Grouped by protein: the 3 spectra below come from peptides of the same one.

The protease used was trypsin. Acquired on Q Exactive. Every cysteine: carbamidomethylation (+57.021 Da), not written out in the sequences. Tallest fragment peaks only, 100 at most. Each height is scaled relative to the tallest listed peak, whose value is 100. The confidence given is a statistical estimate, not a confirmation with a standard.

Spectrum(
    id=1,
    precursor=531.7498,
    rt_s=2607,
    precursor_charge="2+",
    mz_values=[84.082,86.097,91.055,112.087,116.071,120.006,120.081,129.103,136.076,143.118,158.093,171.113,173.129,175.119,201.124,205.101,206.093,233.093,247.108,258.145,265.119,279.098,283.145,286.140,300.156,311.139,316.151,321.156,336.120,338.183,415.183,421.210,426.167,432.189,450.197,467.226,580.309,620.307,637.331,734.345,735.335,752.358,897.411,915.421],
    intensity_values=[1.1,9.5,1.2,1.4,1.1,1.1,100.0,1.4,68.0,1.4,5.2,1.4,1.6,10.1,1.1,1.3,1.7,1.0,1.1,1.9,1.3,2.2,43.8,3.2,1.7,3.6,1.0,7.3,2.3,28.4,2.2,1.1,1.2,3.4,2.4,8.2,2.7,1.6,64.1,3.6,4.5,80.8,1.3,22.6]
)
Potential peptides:
1. FYDGIEYR (0.99)
Fragment annotation: 175.119 y1, 338.183 y2, 467.226 y3, 580.309 y4, 637.331 y5, 752.358 y6, 915.421 y7, 311.139 b2, 426.167 b3, 158.093 y1-NH3, 321.156 y2-NH3, 450.197 y3-NH3, 620.307 y5-NH3, 734.345 y6-H2O, 735.335 y6-NH3, 897.411 y7-H2O, 283.145 a2, 143.118 internal-GI-CO, 171.113 internal-GI, 279.098 internal-YD, 286.140 internal-DGI, 300.156 internal-GIE, 336.120 internal-YDG, 415.183 internal-DGIE, 86.097 imm L/I, 112.087 imm R-NH3, 120.081 imm F, 136.076 imm Y

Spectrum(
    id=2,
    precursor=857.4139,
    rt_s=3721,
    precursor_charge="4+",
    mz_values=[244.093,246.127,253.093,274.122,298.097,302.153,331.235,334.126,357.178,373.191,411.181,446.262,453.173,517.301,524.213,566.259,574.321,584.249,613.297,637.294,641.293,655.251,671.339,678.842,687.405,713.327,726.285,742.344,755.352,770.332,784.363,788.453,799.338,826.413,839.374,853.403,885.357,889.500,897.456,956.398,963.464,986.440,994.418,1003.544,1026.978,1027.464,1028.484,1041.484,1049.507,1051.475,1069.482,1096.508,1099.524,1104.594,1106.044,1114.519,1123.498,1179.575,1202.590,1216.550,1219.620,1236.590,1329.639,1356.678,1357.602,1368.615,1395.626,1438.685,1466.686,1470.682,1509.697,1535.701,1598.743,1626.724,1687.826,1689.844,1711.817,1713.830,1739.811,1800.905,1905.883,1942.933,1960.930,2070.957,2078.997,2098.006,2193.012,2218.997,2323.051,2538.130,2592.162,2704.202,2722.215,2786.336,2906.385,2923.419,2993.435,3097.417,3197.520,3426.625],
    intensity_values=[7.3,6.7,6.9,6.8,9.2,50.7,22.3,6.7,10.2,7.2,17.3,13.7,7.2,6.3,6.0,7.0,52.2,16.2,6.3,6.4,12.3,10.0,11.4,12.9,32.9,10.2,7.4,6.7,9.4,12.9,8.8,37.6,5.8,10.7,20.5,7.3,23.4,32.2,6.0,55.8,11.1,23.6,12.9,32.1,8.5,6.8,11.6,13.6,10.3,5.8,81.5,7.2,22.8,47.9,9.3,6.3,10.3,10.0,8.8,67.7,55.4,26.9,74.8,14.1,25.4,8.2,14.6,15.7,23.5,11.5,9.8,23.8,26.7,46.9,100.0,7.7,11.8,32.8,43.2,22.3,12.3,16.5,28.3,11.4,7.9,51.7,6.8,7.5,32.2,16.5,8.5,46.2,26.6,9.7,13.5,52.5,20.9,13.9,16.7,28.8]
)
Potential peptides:
1. VMAMAHEDAIFLHCLPSFHDTNTTIGADIAK (0.99)
Fragment annotation: 331.235 y3, 446.262 y4, 517.301 y5, 574.321 y6, 687.405 y7, 788.453 y8, 889.500 y9, 1003.544 y10, 1104.594 y11, 1219.620 y12, 1356.678 y13, 678.842 y13^2, 1687.826 y16, 1800.905 y17, 1960.930 y18, 2098.006 y19, 1049.507 y19^2, 1106.044 y20^2, 1179.575 y21^2, 2786.336 y25, 2923.419 y26, 302.153 b3, 641.293 b6, 770.332 b7, 885.357 b8, 956.398 b9, 1069.482 b10, 1216.550 b11, 1329.639 b12, 1466.686 b13, 1626.724 b14, 1739.811 b15, 2070.957 b18, 2323.051 b20, 2538.130 b22, 1202.590 y12-NH3, 1942.933 y18-H2O, 2906.385 y26-NH3, 1051.475 b10-H2O, 1905.883 b17-H2O, 1026.978 b18-H2O^2, 2722.215 b24-H2O, 613.297 a6, 1041.484 a10, 1711.817 a15, 1713.830 precursor^2, 3426.625 precursor, 244.093 internal-GAD, 246.127 internal-CL-CO, 253.093 internal-HD, 274.122 internal-CL, 298.097 internal-HC, 334.126 internal-MAM, 357.178 internal-IGAD, 411.181 internal-LHC, 453.173 internal-AHED, 584.249 internal-PSFHD

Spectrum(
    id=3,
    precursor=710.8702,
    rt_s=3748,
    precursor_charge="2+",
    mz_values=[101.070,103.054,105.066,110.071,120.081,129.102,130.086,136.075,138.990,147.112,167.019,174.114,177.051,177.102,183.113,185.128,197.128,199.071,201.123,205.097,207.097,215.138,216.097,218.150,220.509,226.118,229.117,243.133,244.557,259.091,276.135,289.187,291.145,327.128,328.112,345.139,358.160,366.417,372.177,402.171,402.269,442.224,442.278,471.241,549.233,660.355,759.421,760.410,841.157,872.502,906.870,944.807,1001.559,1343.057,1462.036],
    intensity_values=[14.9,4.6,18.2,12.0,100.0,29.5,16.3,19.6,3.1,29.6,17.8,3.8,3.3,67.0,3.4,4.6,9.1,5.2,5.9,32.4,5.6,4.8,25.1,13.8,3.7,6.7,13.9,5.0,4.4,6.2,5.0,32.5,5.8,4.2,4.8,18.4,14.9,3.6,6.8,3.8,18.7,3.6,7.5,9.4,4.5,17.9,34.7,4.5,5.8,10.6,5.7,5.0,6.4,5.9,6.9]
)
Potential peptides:
1. GFSQEIVEEIAAK (0.99)
Fragment annotation: 147.112 y1, 218.150 y2, 289.187 y3, 402.269 y4, 660.355 y6, 759.421 y7, 872.502 y8, 1001.559 y9, 205.097 b2, 549.233 b5, 129.102 y1-H2O, 130.086 y1-NH3, 201.123 y2-NH3, 402.171 b4-H2O, 177.102 a2, 185.128 internal-IA, 215.138 internal-EI-CO, 216.097 internal-SQ, 229.117 internal-VE, 243.133 internal-EI, 259.091 internal-EE, 327.128 internal-SQE-H2O, 345.139 internal-SQE, 358.160 internal-VEE, 372.177 internal-EEI, 471.241 internal-EIVE, 101.070 imm Q, 120.081 imm F

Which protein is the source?
Ornithine carbamoyltransferase (argI, A0A0B7GUI7, Treponema phagedenis).

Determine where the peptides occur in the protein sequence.
FYDGIEYR (101-108), GFSQEIVEEIAAK (109-121), VMAMAHEDAIFLHCLPSFHDTNTTIGADIAK (259-289).

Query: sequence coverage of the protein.
52 of 330 amino acid residues (16%).